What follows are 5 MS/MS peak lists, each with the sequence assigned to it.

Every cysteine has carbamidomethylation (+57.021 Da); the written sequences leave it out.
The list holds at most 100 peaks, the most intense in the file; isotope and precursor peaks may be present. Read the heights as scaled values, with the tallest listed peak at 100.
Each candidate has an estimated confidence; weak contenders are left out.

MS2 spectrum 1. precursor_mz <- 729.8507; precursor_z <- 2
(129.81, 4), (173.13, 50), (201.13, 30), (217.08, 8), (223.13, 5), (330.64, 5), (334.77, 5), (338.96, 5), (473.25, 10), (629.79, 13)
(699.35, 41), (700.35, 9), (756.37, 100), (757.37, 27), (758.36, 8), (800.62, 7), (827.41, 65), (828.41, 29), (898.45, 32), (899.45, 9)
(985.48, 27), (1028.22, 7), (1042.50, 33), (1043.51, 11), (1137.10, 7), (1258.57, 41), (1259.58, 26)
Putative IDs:
1. TVSEGSAAGPEGSGPR (0.99)
Elemental formula: C58H95N19O25; From protein: Zinc finger protein 524 (ZNF524, Q96C55); Position in protein: 95-110; Species: Homo sapiens; Order not fixed by the main ion series: T1-V2, S3-E4, P10-E11, G12-R16
Peak annotations:
756.37: y8
827.41: y9
173.13: a2
1258.57: y14
699.35: y7
1042.50: y12
898.45: y10
201.13: b2
828.41: y9 13C
757.37: y8 13C
985.48: y11
1259.58: y14 13C
629.79: y14++
1043.51: y12 13C
473.25: y5
700.35: y7 13C
899.45: y10 13C
217.08: internal-SE

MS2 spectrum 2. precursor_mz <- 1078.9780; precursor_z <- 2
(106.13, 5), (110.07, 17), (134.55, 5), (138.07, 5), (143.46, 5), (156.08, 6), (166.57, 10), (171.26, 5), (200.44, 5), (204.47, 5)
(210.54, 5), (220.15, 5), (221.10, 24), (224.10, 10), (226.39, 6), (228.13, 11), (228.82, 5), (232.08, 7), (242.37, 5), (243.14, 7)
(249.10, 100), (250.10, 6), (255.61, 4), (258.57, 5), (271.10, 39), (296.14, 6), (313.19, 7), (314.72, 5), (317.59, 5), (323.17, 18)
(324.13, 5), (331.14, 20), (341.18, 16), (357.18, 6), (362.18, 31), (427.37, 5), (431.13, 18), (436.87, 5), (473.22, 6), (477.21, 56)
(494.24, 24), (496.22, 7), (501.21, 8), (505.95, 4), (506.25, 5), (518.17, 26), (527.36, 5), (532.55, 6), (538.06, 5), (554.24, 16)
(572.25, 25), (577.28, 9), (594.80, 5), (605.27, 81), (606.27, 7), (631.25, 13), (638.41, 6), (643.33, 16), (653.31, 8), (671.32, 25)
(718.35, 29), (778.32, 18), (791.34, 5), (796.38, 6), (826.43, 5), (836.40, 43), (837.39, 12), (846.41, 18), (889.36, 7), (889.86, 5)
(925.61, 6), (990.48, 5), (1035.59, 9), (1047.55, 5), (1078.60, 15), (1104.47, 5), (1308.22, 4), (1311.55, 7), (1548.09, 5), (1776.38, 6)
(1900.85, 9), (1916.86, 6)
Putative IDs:
1. [Gln->pyro-Glu]-QHLDQLQYNQQFLSCHD (0.99)
Elemental formula: C93H133N27O31S; From protein: Medium-chain acyl-CoA ligase ACSF2, mitochondrial (ACSF2, Q96CM8); Position in protein: 240-256; Species: Homo sapiens; Order not fixed by the main ion series: Q1-H2, Y8-Q11, H16-D17
Peak annotations:
249.10: b2
605.27: b5
477.21: b4
271.10: y2
362.18: b3
718.35: b6
518.17: y4
221.10: a2
494.24: internal-HLDQ
778.32: y6
846.41: b7
431.13: y3
110.07: imm(H)
631.25: y5
577.28: a5
1311.55: y10
606.27: b5 13C
889.36: y7-NH3
250.10: b2 13C
357.18: internal-LDQ

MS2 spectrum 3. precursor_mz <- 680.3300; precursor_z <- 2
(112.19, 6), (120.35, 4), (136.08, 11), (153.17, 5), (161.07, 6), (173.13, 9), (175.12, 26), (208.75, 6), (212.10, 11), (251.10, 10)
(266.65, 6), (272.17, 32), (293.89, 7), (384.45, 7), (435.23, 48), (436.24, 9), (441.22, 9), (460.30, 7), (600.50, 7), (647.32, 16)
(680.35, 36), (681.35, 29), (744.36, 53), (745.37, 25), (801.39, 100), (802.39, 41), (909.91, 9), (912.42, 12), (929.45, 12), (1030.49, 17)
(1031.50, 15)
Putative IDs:
1. LSQ[Deamidated]TQGPPDYPR (0.99)
Elemental formula: C59H90N16O21; From protein: Large ribosomal subunit protein mL49 (MRPL49, Q13405); Position in protein: 26-37; Species: Homo sapiens; Order not fixed by the main ion series: L1-Q3, P8-D9
Peak annotations:
801.39: y7
744.36: y6
435.23: y3
802.39: y7 13C
272.17: y2
175.12: y1
745.37: y6 13C
1030.49: y9
647.32: y5
1031.50: y9 13C
912.42: y8-NH3
929.45: y8
136.08: imm(Y)
173.13: a2
436.24: y3 13C

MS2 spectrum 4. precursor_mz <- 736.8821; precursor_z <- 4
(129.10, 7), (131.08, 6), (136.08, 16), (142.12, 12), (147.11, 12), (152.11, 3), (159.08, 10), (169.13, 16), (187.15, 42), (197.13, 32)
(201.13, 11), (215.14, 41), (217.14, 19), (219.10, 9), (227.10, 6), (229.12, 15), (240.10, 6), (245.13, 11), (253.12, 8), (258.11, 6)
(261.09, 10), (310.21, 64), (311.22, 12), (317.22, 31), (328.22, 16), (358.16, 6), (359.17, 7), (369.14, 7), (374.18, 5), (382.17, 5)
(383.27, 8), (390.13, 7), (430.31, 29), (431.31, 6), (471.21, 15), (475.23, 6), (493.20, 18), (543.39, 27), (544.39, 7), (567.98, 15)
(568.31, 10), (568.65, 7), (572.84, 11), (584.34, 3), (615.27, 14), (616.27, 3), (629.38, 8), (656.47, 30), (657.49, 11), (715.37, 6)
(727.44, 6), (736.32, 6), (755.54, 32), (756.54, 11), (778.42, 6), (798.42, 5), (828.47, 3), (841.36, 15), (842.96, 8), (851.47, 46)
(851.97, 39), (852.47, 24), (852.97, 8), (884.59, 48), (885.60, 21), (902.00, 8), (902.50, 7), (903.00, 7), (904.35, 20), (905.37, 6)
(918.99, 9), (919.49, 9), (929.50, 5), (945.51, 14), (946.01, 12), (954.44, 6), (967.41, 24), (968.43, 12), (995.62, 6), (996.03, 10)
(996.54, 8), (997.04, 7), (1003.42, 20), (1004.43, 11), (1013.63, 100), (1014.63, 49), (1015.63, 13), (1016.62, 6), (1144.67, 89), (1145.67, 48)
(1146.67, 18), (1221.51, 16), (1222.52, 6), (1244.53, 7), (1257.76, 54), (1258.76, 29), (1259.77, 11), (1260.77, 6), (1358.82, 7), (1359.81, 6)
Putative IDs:
1. [Gln->pyro-Glu]-QDDDDKGDSKETRLTLMEEVLLLGLK (0.90)
Elemental formula: C125H210N32O47S; From protein: Golgi phosphoprotein 3 (GOLPH3, Q9H4A6); Position in protein: 47-72; Species: Homo sapiens; Order not fixed by the main ion series: Q1-L14, G24-L25
Peak annotations:
1013.63: y9
1144.67: y10
310.21: internal-LTL-H2O
1257.76: y11
1014.63: y9 13C
884.59: y8
1145.67: y10 13C
755.54: y7
317.22: y3
656.47: y6
1258.76: y11 13C
430.31: y4
543.39: y5
1146.67: y10 13C2
328.22: internal-LTL
1015.63: y9 13C2
147.11: y1
311.22: internal-LTL-H2O 13C
572.84: y10++
756.54: y7 13C
1259.77: y11 13C2
629.38: y11++
390.13: internal-MEE
544.39: y5 13C
1358.82: y12
129.10: y1-H2O
475.23: internal-TLME
431.31: y4 13C
995.62: y9-H2O
727.44: y13-H2O++
358.16: internal-EEV
1260.77: y11 13C3
374.18: internal-LME

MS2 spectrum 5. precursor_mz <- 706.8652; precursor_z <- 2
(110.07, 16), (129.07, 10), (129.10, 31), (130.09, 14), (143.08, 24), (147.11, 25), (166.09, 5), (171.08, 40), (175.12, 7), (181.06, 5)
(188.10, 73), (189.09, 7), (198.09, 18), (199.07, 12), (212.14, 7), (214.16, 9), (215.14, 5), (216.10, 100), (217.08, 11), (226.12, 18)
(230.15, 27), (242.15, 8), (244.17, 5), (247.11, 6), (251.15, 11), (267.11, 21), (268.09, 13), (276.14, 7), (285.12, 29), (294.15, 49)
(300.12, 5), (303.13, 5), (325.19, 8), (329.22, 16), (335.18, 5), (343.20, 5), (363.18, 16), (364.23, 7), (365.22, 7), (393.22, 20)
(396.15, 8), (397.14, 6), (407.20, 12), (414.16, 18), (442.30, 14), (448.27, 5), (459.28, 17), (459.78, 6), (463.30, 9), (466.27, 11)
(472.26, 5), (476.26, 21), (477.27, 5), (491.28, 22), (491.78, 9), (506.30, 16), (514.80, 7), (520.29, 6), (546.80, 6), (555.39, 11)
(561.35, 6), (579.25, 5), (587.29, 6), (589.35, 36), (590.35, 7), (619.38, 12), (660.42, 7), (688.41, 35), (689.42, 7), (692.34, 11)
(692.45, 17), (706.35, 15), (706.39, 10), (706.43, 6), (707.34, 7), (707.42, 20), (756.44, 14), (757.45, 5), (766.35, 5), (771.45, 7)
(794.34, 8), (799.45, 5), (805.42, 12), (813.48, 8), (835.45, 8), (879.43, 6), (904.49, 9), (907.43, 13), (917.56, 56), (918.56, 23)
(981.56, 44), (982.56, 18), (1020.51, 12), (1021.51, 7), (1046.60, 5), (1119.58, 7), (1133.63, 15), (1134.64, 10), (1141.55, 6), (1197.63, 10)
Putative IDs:
1. NTSEPQHLLVM[Oxidation]K (0.99)
Elemental formula: C60H101N17O20S; From protein: Sodium/potassium-transporting ATPase subunit alpha-1 (ATP1A1, P05023); Position in protein: 497-508; Species: Homo sapiens; Order not fixed by the main ion series: N1-T2, P5-Q6
Peak annotations:
216.10: b2
188.10: a2
917.56: y8-CH4SO
294.15: y2
981.56: y8
171.08: internal-TS-H2O
589.35: internal-PQHLL
688.41: internal-PQHLLV
129.10: y1-H2O
285.12: b3-H2O
230.15: y2-CH4SO
147.11: y1
918.56: y8-CH4SO 13C
491.28: y8++
476.26: internal-PQHL
393.22: y3
982.56: y8 13C
414.16: b4-H2O
198.09: b2-H2O
226.12: internal-PQ
459.28: y8-CH4SO++
692.45: y6-CH4SO
363.18: internal-PQH
506.30: y4
110.07: imm(H)
329.22: y3-CH4SO
1133.63: y10-CH4SO
130.09: y1-NH3
442.30: y4-CH4SO
756.44: y6
907.43: b8
1020.51: b9
199.07: b2-NH3
619.38: y5
217.08: internal-SE
251.15: internal-HL
555.39: y5-CH4SO
1197.63: y10
1134.64: y10-CH4SO 13C
463.30: internal-HLLV
491.78: y8++ 13C
794.34: b7
689.42: internal-PQHLLV 13C
189.09: internal-TS
590.35: internal-PQHLL 13C
1119.58: b10
364.23: internal-HLL
276.14: y2-H2O
1021.51: b9 13C
247.11: internal-VM[Oxidation]
546.80: y9-H2O++
879.43: a8
459.78: y8-CH4SO++ 13C
757.45: y6 13C
477.27: internal-PQHL 13C
303.13: b3
766.35: a7
1046.60: y9-CH4SO

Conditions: The sample comes from Homo sapiens. Peptide fragmentation: HCD.